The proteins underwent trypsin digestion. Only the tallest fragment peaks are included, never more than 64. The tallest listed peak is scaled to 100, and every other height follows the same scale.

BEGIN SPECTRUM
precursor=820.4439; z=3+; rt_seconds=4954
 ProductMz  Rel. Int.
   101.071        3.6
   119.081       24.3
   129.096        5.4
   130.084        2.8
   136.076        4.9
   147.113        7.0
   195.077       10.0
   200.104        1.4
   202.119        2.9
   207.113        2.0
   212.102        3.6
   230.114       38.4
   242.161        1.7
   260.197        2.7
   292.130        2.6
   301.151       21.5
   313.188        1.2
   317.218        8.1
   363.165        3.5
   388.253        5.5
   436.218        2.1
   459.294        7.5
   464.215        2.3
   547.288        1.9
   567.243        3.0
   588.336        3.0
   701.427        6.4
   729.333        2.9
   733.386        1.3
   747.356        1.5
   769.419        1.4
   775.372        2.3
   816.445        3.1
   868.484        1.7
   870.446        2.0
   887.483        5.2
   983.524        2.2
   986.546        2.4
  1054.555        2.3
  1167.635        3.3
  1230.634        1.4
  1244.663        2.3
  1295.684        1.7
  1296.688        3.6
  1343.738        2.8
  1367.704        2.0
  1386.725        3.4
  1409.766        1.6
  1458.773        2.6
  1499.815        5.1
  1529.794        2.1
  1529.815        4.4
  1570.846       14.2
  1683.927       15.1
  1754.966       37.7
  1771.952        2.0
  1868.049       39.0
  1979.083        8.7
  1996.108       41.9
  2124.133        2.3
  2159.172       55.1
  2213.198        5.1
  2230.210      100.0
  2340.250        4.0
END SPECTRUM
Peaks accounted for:
2230.210,y21
2159.172,y20
1996.108,y19
1868.049,y18
230.114,b2
1754.966,y17
301.151,b3
1683.927,y16
1570.846,y15
1979.083,y19-NH3
317.218,y3
459.294,y5
147.113,y1
388.253,y4
887.483,y9
1499.815,y14
2213.198,y21-NH3
136.076,imm Y
2340.250,y22-H2O
101.071,imm Q
212.102,b2-H2O
363.165,internal QAY
1386.725,y13
816.445,y8
588.336,y6
202.119,a2
130.084,y1-NH3
260.197,y2
292.130,internal YQ
986.546,y10
464.215,b4
436.218,a4
200.104,internal QA
313.188,internal QLA
ID: TQAYQLALAIRDEVADLEAAGIK, probability 0.99
PTMs: none | Molecular formula: C108H179N29O36 | Precursor error: +1.3 ppm | Bond coverage: 18 of 22 | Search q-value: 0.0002